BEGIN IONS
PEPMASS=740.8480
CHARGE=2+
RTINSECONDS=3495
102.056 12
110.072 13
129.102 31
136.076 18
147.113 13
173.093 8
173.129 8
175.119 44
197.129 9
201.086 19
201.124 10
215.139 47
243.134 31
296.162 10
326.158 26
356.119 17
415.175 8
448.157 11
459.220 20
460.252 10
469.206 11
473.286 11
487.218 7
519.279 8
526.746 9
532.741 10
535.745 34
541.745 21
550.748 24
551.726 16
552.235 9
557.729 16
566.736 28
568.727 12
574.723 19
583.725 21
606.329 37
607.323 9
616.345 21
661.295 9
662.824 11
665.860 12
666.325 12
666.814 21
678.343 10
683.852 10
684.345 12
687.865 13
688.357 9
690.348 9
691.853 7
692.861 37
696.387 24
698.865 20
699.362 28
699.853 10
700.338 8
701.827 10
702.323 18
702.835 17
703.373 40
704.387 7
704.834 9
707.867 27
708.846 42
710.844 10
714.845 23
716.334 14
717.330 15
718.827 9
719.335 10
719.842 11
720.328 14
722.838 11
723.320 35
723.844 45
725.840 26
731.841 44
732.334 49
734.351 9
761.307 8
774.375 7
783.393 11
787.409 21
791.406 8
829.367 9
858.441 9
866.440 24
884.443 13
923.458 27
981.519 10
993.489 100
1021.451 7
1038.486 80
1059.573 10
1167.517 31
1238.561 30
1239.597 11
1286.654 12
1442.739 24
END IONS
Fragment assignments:
102.06: a_1
136.08: Imm-Y
175.12: y_1
215.14: a_2
243.13: b_2
296.16: b_3-H2O
460.25: y_3
616.35: y_5
703.37: y_6
731.84: parent-H2O^2+
732.33: parent-NH3^2+
866.44: y_7
923.46: y_8
1021.45: b_10
1038.49: y_9
1167.52: y_10
1238.56: y_11
Rank 1: ELAEDGYSGVE(cam)VR
Certainty: 75%
Competing matches: something unlisted, 25%
Observed mass: 1479.681 Da

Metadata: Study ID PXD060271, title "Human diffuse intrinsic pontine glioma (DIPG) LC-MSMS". Source organism: Homo sapiens. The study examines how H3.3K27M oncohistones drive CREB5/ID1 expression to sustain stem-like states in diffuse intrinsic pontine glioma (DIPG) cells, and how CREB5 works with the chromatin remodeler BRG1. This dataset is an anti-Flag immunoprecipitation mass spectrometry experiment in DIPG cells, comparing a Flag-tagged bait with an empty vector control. Enzyme: trypsin. Fragmentation by HCD; spectra measured on Q Exactive HF.